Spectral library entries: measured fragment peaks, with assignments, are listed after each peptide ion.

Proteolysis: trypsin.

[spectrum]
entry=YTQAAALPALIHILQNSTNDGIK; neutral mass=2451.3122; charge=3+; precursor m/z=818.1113
M/Z | relative abundance [%] | Ion
---: | ---: | ---:
101.070 | 24.9 | imm Q
110.071 | 14.7 | imm H
120.080 | 22.7 | 
129.095 | 14.9 | 
130.079 | 6.2 | 
136.076 | 48.5 | imm Y
143.098 | 7.5 | 
147.112 | 15.1 | y1
155.082 | 5.4 | 
159.096 | 7.2 | 
175.120 | 6.8 | 
183.127 | 9.2 | 
187.124 | 6.5 | 
192.101 | 11.8 | 
200.122 | 14.1 | 
207.107 | 5.9 | 
214.119 | 11.9 | internal AAA
219.111 | 6.0 | 
228.135 | 7.1 | 
230.104 | 13.5 | 
237.124 | 18.2 | a2
244.129 | 7.7 | 
247.107 | 9.6 | b2-H2O
251.152 | 7.3 | internal IH
265.119 | 8.7 | b2
282.181 | 18.8 | internal ALP
284.142 | 6.7 | 
301.152 | 6.1 | internal TQA
317.217 | 14.9 | y3
325.151 | 10.0 | 
375.171 | 17.0 | b3-H2O
395.268 | 7.1 | internal LPAL
423.293 | 9.3 | 
464.221 | 8.6 | b4
505.295 | 12.5 | 
522.370 | 6.4 | 
532.308 | 11.2 | 
537.343 | 5.9 | 
553.436 | 10.4 | 
595.359 | 7.2 | 
619.422 | 6.1 | 
645.405 | 14.6 | internal PALIHI
701.334 | 5.6 | 
734.372 | 7.9 | y7
754.366 | 7.1 | 
848.412 | 12.9 | y8
976.478 | 15.2 | y9
1089.554 | 39.8 | y10
1092.561 | 5.4 | 
1202.638 | 29.8 | y11
1339.695 | 45.6 | y12
1339.703 | 21.9 | 
1422.804 | 6.5 | 
1452.780 | 8.2 | y13
1452.815 | 12.2 | 
1474.766 | 6.8 | 
1715.974 | 12.0 | 
1733.957 | 100.0 | y16
1733.986 | 9.0 | 
1847.038 | 26.0 | y17
1918.099 | 23.8 | y18
1989.121 | 28.4 | y19
2060.144 | 32.3 | y20
2170.219 | 15.4 | y21-H2O
Probability: 99%

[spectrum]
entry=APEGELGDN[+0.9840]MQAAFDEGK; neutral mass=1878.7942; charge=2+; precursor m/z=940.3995
M/Z | relative abundance [%] | Ion
---: | ---: | ---:
103.122 | 9.2 | 
110.071 | 7.0 | 
120.081 | 9.9 | imm F
129.102 | 95.6 | y1-H2O
136.075 | 5.3 | 
141.102 | 11.6 | a2
147.109 | 11.2 | 
156.149 | 7.4 | 
169.097 | 8.9 | b2
174.160 | 100.0 | 
187.102 | 4.8 | 
204.135 | 10.1 | y2
227.104 | 6.7 | 
234.127 | 9.7 | 
270.133 | 4.2 | 
284.125 | 5.8 | internal PEG
298.141 | 7.5 | b3
315.164 | 5.8 | y3-H2O
327.200 | 5.0 | 
333.178 | 6.3 | y3
413.174 | 10.2 | 
448.205 | 10.0 | y4
456.210 | 4.5 | a5
484.203 | 10.2 | b5
526.251 | 4.4 | internal PEGEL
563.303 | 4.8 | 
569.297 | 6.4 | a6
595.274 | 14.3 | y5
597.293 | 6.3 | b6
624.314 | 4.5 | 
634.344 | 9.5 | 
641.342 | 17.6 | 
666.312 | 14.6 | y6
737.348 | 13.5 | y7
747.437 | 9.3 | 
769.338 | 7.3 | b8
789.403 | 15.3 | 
794.406 | 4.1 | 
803.378 | 4.2 | 
825.401 | 4.2 | 
848.378 | 8.5 | y8-NH3
860.439 | 52.2 | 
865.405 | 8.6 | y8
875.481 | 16.0 | 
911.455 | 6.3 | 
922.447 | 11.6 | 
996.445 | 16.5 | y9
1003.545 | 13.1 | 
1038.589 | 7.6 | 
1111.475 | 13.6 | y10
1116.624 | 8.8 | 
1160.598 | 7.8 | 
1226.520 | 7.3 | 
1264.663 | 5.3 | 
1283.520 | 23.0 | y12
1396.605 | 11.8 | y13
1633.779 | 10.4 | 
1653.824 | 4.3 | 
1667.844 | 5.3 | 
1735.861 | 20.1 | 
1752.802 | 10.1 | 
1769.816 | 9.3 | 
1788.849 | 10.2 | 
1807.859 | 21.5 | 
Probability: 99%

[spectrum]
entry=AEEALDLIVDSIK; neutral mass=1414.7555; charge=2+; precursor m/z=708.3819
M/Z | relative abundance [%] | Ion
---: | ---: | ---:
120.081 | 17.0 | 
129.097 | 14.7 | 
130.072 | 7.1 | 
136.075 | 10.2 | 
147.113 | 9.7 | y1
153.102 | 41.0 | 
155.087 | 9.6 | 
173.095 | 35.9 | a2
175.119 | 9.4 | 
185.125 | 7.6 | 
199.128 | 11.5 | 
201.098 | 89.9 | 
203.103 | 12.9 | 
227.141 | 7.4 | 
229.100 | 45.8 | 
272.169 | 21.9 | 
328.114 | 30.3 | 
330.130 | 19.2 | b3
347.228 | 7.8 | y3
360.141 | 7.6 | 
385.256 | 7.8 | 
401.165 | 11.1 | b4
413.200 | 8.6 | 
429.158 | 6.8 | 
441.210 | 12.1 | 
462.259 | 11.8 | y4
517.268 | 7.3 | 
527.254 | 11.6 | 
535.275 | 10.2 | 
545.266 | 19.9 | 
553.278 | 16.8 | 
561.327 | 18.6 | y5
563.274 | 34.3 | 
571.330 | 9.1 | 
573.259 | 17.6 | 
581.276 | 21.4 | 
591.268 | 33.8 | 
599.283 | 16.1 | 
609.279 | 49.3 | 
619.269 | 13.3 | 
627.272 | 8.9 | 
637.274 | 94.1 | 
642.371 | 10.2 | 
651.273 | 9.2 | 
674.410 | 19.8 | y6
756.416 | 35.5 | 
764.363 | 23.0 | 
787.495 | 18.1 | y7
852.412 | 7.1 | 
863.425 | 27.0 | 
871.442 | 43.2 | 
902.519 | 45.0 | y8
948.489 | 12.1 | 
970.514 | 24.0 | 
976.514 | 22.9 | 
1015.603 | 28.3 | y9
1047.558 | 11.2 | 
1057.542 | 73.9 | 
1086.643 | 19.5 | y10
1148.608 | 7.3 | 
1188.583 | 100.0 | 
1215.684 | 18.9 | y11
1245.651 | 7.9 | 
1319.626 | 32.4 | 
Probability: 99%